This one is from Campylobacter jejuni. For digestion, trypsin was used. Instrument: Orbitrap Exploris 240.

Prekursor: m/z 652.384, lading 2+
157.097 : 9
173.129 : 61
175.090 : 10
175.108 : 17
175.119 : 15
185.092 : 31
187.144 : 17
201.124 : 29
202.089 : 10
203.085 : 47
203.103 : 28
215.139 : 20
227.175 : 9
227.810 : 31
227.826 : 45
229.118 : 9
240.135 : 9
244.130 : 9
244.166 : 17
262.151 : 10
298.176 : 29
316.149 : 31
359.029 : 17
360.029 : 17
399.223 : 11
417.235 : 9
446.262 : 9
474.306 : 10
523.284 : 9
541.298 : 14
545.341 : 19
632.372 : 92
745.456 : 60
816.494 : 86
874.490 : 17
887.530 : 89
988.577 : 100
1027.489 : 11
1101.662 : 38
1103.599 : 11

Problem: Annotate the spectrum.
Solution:
y1: 175.12
y2: 262.15
y4: 474.31
y5: 545.34
y6: 632.37
y7: 745.46
y8: 816.49
y9: 887.53
y10: 988.58
y11: 1101.66
b2: 203.10
b4: 417.24
b2-H2O: 185.09
b3-H2O: 298.18
b4-H2O: 399.22
b6-H2O: 541.30
a2: 175.11
internal IS-CO: 173.13
internal TL-CO: 187.14
internal IS: 201.12
internal TL: 215.14
internal TAA: 244.13

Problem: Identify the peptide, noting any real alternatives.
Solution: TTLTAAISAVLSR
P(correct): 0.99

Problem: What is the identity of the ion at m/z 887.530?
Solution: The ion y9 gives the peak at m/z 887.530; it corresponds to the last 9 residues (AAISAVLSR), charge 1+.

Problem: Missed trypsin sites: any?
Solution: No.